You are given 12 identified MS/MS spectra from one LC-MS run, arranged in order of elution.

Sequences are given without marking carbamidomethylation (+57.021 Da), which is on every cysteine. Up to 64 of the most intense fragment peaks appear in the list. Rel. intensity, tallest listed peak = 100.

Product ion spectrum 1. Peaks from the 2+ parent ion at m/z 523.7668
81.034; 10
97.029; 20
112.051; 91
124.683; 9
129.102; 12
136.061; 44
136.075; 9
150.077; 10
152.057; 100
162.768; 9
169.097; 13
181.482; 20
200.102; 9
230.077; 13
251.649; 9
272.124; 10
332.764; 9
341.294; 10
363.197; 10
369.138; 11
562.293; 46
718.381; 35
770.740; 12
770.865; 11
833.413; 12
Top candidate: VNDGVAQSTR 90%
Molecular formula: C41H71N15O17
Precursor mass error: +3.6 ppm
Bond coverage: 4 of 9
Marked peaks: 562.29 -> y5 | 718.38 -> y7 | 833.41 -> y8 | 369.14 -> b4-NH3 | 363.20 -> y3 | 272.12 -> int(DGV)

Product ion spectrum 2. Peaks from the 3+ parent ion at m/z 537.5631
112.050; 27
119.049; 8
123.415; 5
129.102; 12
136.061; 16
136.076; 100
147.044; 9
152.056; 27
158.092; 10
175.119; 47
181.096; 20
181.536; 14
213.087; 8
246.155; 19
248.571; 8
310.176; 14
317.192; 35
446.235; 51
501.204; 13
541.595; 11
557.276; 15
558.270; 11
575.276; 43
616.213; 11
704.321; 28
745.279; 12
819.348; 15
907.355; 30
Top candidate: YQRNDDDEEEAAR 99%
Molecular formula: C63H95N21O29
Precursor mass error: +4.3 ppm
Bond coverage: 7 of 12
Marked peaks: 136.08 -> immonium Y | 446.24 -> y4 | 175.12 -> y1 | 575.28 -> y5 | 317.19 -> y3 | 907.36 -> b7 | 704.32 -> y6 | 246.16 -> y2 | 557.28 -> y5-H2O | 819.35 -> y7 | 501.20 -> int(RNDD) | 158.09 -> y1-NH3

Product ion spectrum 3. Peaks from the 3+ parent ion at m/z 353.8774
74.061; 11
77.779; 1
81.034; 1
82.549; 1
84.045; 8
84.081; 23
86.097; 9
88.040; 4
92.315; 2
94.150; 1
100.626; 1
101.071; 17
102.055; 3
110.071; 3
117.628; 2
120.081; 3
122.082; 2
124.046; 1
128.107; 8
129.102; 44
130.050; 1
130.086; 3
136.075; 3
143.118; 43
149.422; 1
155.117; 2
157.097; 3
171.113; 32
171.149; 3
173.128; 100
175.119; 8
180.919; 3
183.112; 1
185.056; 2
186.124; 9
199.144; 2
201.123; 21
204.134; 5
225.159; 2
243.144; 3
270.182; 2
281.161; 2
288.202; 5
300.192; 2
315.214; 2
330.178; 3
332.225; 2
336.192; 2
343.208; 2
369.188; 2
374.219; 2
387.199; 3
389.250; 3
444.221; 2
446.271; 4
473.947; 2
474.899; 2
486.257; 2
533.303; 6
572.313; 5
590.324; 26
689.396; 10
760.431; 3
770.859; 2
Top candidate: TVVAVGSGGKGK 99%
Molecular formula: C45H82N14O15
Precursor mass error: +1.8 ppm
Bond coverage: 10 of 11
Marked peaks: 173.13 -> a2 | 129.10 -> y1-H2O | 143.12 -> int(VA-CO) | 171.11 -> int(VA) | 590.32 -> y7 | 84.08 -> immonium K-NH3 | 201.12 -> b2 | 74.06 -> y1 2+ | 689.40 -> y8 | 186.12 -> y2-H2O | 533.30 -> y6 | 572.31 -> y7-H2O | 204.13 -> y2 | 446.27 -> y5 | 243.14 -> int(GGK) | 171.15 -> int(VV-CO) | 157.10 -> int(VG) | 760.43 -> y9 | 130.09 -> y1-NH3 | 330.18 -> int(SGGK) | 389.25 -> y4 | 199.14 -> int(VV) | 336.19 -> y8-H2O 2+ | 300.19 -> b3 | 270.18 -> int(VVA) | 332.23 -> y3 | 183.11 -> b2-H2O

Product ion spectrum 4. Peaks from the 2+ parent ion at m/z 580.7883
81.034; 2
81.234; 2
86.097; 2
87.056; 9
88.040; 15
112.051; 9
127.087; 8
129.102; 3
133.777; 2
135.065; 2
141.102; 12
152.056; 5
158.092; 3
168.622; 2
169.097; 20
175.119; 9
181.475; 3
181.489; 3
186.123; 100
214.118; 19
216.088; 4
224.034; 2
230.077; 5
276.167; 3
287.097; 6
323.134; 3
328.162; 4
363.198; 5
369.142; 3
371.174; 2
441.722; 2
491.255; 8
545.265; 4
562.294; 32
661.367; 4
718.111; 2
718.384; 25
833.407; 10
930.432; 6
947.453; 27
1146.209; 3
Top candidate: NVNDGVAQSTR 99%
Molecular formula: C45H77N17O19
Precursor mass error: +3.3 ppm
Bond coverage: 9 of 10
Marked peaks: 186.12 -> a2 | 562.29 -> y5 | 947.45 -> y9 | 718.38 -> y7 | 214.12 -> b2 | 88.04 -> immonium D | 833.41 -> y8 | 87.06 -> a1 | 175.12 -> y1 | 491.26 -> y4 | 930.43 -> y9-NH3 | 287.10 -> int(NDG) | 230.08 -> int(ND) | 363.20 -> y3 | 328.16 -> b3 | 661.37 -> y6 | 545.27 -> y5-NH3 | 158.09 -> y1-NH3 | 276.17 -> y2

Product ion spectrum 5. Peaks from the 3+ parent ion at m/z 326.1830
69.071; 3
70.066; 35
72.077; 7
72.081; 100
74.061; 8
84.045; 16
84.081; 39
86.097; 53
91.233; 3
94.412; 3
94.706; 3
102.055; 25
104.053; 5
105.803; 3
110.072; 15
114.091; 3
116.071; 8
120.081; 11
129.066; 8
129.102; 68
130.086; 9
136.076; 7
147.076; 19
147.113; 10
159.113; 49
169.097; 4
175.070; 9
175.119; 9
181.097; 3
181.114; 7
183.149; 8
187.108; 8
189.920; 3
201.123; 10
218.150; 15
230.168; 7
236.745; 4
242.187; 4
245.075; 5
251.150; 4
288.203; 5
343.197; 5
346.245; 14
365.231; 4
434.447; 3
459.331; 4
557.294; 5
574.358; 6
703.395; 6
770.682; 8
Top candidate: SSVEDIKAK 99%
Molecular formula: C41H73N11O16
Precursor mass error: +3.6 ppm
Bond coverage: 7 of 8
Marked peaks: 72.08 -> immonium V | 129.10 -> y1-H2O | 86.10 -> immonium L/I | 159.11 -> int(SV-CO) | 84.08 -> immonium K-NH3 | 102.06 -> immonium E | 147.08 -> a2 | 84.05 -> immonium E-H2O | 218.15 -> y2 | 346.25 -> y3 | 201.12 -> y2-NH3 | 147.11 -> y1 | 130.09 -> y1-NH3 | 175.07 -> b2 | 187.11 -> int(SV) | 74.06 -> y1 2+ | 230.17 -> y4 2+ | 703.40 -> y6 | 574.36 -> y5 | 245.08 -> int(ED) | 343.20 -> y6-H2O 2+ | 242.19 -> int(IK) | 169.10 -> int(SV-H2O) | 459.33 -> y4

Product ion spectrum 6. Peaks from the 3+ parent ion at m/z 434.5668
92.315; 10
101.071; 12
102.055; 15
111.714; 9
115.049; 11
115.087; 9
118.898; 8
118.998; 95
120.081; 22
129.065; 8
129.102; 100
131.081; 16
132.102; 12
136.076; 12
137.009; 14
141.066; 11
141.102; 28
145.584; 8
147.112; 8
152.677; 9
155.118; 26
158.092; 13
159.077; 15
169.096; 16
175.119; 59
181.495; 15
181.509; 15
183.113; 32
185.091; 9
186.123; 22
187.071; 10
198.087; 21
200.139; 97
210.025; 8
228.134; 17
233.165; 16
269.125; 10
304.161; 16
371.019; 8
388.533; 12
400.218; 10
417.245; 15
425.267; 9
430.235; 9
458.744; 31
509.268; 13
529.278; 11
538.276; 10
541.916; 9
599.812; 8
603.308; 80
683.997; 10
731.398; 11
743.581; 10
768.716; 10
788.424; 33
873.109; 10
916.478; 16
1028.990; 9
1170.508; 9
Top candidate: NLGTGAGKGELER 99%
Molecular formula: C53H92N18O20
Precursor mass error: +3.9 ppm
Bond coverage: 10 of 12
Marked peaks: 200.14 -> a2 | 603.31 -> y5 | 175.12 -> y1 | 788.42 -> y7 | 458.74 -> y9 2+ | 228.13 -> b2 | 304.16 -> y2 | 916.48 -> y9 | 417.25 -> y3 | 102.06 -> immonium E | 509.27 -> y10 2+ | 158.09 -> y1-NH3 | 731.40 -> y6 | 400.22 -> y3-NH3 | 430.24 -> y8 2+

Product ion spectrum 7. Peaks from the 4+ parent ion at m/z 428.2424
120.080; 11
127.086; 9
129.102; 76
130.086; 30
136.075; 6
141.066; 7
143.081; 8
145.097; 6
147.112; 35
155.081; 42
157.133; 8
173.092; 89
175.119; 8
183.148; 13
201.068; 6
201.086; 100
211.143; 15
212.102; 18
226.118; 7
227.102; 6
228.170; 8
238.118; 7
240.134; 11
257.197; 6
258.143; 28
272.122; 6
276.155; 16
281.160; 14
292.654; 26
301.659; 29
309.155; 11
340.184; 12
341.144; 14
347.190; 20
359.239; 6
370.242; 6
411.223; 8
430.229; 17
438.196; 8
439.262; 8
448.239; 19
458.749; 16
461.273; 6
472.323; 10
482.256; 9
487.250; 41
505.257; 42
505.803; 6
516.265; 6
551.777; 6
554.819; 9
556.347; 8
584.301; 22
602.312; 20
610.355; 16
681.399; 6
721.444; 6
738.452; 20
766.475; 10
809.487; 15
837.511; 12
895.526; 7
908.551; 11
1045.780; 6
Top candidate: AEVKKPLEAAAPGTAEK 99%
Molecular formula: C75H128N20O25
Precursor mass error: +2.7 ppm
Bond coverage: 10 of 16
Marked peaks: 201.09 -> b2 | 173.09 -> a2 | 129.10 -> y1-H2O | 155.08 -> int(PG) | 505.26 -> y5 | 487.25 -> y5-H2O | 147.11 -> y1 | 130.09 -> y1-NH3 | 301.66 -> y6 2+ | 258.14 -> y2-H2O | 292.65 -> y6-H2O 2+ | 584.30 -> y6-H2O | 347.19 -> y3 | 602.31 -> y6 | 448.24 -> y4 | 430.23 -> y4-H2O | 276.16 -> y2 | 211.14 -> int(PL) | 183.15 -> int(PL-CO) | 340.18 -> int(PLE) | 240.13 -> int(AAP) | 766.48 -> b7 | 482.26 -> int(PLEAA) | 554.82 -> b11 2+ | 127.09 -> int(PG-CO) | 228.17 -> int(VK) | 411.22 -> b4-NH3 | 143.08 -> int(AA) | 556.35 -> b5 | 439.26 -> b8-H2O 2+ | 226.12 -> int(APG) | 895.53 -> b8 | 257.20 -> int(KK) | 272.12 -> int(EAA)

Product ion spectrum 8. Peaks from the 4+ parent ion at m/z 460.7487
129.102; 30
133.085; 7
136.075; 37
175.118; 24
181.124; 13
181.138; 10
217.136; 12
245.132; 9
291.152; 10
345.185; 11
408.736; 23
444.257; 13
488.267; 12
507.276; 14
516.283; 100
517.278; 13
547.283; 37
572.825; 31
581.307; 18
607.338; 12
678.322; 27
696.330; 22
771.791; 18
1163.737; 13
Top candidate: STRTYSLGSALRPSTSR 90%
Molecular formula: C76H130N26O27
Precursor mass error: +3.2 ppm
Bond coverage: 7 of 16
Marked peaks: 516.28 -> y10 2+ | 547.28 -> y5 | 136.08 -> immonium Y | 572.83 -> y11 2+ | 678.32 -> b6-H2O | 175.12 -> y1 | 408.74 -> y7 2+ | 696.33 -> b6 | 507.28 -> y10-H2O 2+ | 444.26 -> y8 2+ | 607.34 -> y12-H2O 2+ | 345.19 -> b3

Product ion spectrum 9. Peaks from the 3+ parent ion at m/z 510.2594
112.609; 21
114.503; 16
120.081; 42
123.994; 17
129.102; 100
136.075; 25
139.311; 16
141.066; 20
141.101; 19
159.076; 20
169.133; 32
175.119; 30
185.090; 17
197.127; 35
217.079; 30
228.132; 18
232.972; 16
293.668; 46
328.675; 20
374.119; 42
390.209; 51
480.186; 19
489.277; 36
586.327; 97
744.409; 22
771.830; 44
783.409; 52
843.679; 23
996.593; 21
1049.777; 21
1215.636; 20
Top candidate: QLDEELGGTPVQSR 90%
Molecular formula: C63H105N19O25
Precursor mass error: +2.3 ppm
Bond coverage: 5 of 13
Marked peaks: 586.33 -> y5 | 783.41 -> y8-H2O | 390.21 -> y3 | 293.67 -> y5 2+ | 374.12 -> int(DEE) | 489.28 -> y4 | 175.12 -> y1 | 744.41 -> y7 | 228.13 -> int(LGG)

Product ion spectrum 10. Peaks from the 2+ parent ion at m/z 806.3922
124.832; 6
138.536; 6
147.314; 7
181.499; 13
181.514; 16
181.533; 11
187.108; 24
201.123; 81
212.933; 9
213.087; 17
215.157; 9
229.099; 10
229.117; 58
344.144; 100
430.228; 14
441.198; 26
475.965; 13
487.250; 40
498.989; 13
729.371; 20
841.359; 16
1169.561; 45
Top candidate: DIDVPDLDIEGPEGK 90%
Molecular formula: C69H110N16O28
Precursor mass error: +1.4 ppm
Bond coverage: 6 of 14
Marked peaks: 344.14 -> b3 | 201.12 -> a2 | 229.12 -> b2 | 1169.56 -> y11 | 487.25 -> y5 | 441.20 -> int(PDLD) | 187.11 -> y2-NH3 | 729.37 -> y7 | 213.09 -> int(PD) | 430.23 -> y4

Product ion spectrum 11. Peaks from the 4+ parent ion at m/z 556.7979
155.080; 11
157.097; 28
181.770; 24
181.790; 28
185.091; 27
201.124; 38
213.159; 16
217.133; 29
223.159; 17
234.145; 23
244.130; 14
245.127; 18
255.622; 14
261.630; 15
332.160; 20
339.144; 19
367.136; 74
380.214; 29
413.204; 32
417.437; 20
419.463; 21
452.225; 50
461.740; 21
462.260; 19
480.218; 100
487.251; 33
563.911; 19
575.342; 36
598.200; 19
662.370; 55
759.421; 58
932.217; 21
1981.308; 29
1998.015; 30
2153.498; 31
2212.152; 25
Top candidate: GGDHIPKSPFSVGVSPSLDLSK 90%
Molecular formula: C99H158N26O32
Precursor mass error: +4.0 ppm
Bond coverage: 7 of 21
Marked peaks: 480.22 -> b5 | 367.14 -> b4 | 759.42 -> y7 | 662.37 -> y6 | 452.23 -> a5 | 575.34 -> y5 | 413.20 -> int(PSLD) | 380.21 -> y7 2+ | 234.15 -> y2 | 332.16 -> int(SPF) | 462.26 -> y4 | 244.13 -> int(SVG)

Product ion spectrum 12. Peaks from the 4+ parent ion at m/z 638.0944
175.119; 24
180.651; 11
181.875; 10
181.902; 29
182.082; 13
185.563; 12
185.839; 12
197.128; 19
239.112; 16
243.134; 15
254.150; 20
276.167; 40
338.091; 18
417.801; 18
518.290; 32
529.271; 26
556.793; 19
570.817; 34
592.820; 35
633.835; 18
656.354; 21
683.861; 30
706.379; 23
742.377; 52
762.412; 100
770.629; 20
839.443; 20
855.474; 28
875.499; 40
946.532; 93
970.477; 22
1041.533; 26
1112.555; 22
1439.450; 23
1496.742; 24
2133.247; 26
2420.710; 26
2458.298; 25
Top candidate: RLTLYDIAHTPGVAADLSHIETR 99%
Molecular formula: C112H181N33O35
Precursor mass error: +3.4 ppm
Bond coverage: 12 of 22
Marked peaks: 762.41 -> b6 | 946.53 -> b8 | 742.38 -> y6 | 875.50 -> b7 | 276.17 -> y2 | 592.82 -> b10 2+ | 518.29 -> y4 | 855.47 -> y7 | 1041.53 -> y9 | 175.12 -> y1 | 1112.56 -> y10 | 970.48 -> y8 | 839.44 -> b16-NH3 2+ | 254.15 -> int(PGV) | 556.79 -> y10 2+ | 633.84 -> prec-NH3 4+ | 239.11 -> int(HT) | 243.13 -> int(IE)

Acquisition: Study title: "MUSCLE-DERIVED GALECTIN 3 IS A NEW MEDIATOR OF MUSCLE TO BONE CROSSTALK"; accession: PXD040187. The sample is from Mus musculus. Cell proteins acetone-precipitated, dissolved in urea, trypsin-digested, reduced with DTT, alkylated with IAA, C18 cleanup; C18 Hypersil Gold 90 min gradient; Q Exactive DDA top7, CID with ion-trap fragment spectra; spectral counting. Proteins were cut into peptides with trypsin. Source instrument: Q Exactive.